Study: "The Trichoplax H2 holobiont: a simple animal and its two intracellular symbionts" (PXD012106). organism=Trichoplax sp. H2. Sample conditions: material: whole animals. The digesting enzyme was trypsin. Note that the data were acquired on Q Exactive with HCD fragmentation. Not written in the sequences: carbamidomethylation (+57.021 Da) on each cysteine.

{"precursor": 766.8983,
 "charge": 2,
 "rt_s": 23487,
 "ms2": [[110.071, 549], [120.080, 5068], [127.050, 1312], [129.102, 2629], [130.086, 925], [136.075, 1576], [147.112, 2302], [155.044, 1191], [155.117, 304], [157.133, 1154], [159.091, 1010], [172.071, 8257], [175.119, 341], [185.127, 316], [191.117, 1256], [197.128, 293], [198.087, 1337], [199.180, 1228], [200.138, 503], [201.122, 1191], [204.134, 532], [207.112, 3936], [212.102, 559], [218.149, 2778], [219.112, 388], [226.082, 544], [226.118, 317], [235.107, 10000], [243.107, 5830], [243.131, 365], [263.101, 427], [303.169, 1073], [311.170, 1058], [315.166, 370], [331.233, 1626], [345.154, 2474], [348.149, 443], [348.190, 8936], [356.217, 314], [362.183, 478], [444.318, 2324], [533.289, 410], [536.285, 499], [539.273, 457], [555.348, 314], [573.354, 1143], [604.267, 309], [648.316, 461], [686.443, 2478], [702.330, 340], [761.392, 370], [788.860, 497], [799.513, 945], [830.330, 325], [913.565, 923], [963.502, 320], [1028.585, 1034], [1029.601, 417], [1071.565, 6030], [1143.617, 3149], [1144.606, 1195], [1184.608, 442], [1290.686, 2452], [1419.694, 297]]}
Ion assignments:
m/z 147.11: y1
m/z 218.15: y2
m/z 331.23: y3
m/z 444.32: y4
m/z 573.35: y5
m/z 686.44: y6
m/z 913.57: y8
m/z 1028.59: y9
m/z 1143.62: y10
m/z 1290.69: y11
m/z 172.07: b2
m/z 243.11: b3
m/z 129.10: y1-H2O
m/z 130.09: y1-NH3
m/z 200.14: y2-H2O
m/z 201.12: y2-NH3
m/z 555.35: y5-H2O
m/z 155.04: b2-NH3
m/z 226.08: b3-NH3
m/z 830.33: b8-NH3
m/z 157.13: LA-CO internal
m/z 185.13: LA internal
m/z 191.12: AF-CO internal
m/z 219.11: AF internal
m/z 243.13: LE internal
m/z 263.10: FD internal
m/z 356.22: LLE internal
m/z 120.08: immonium F
Proposed sequence: GNAFDDNLLELLAK, secure, 99%
Modified residues: none
Molecular formula: C68H109N17O23
Error: -4.0 ppm
Explained intensity: 50%
Bonds covered: 11 of 13
Protein match: Methyltransferase domain-containing protein (TRIADDRAFT_56139, B3RXA4)
Residues: 146-159
Residues whose order the peaks leave open: G1-N2, N7-L8
Probable co-eluting peptide: SFLIPNVLDSIEGK, charge 2, m/z 766.42; its peaks: y2 204.13, b2 235.11, b3 348.19, y5 533.29, y6 648.32, y10 1071.57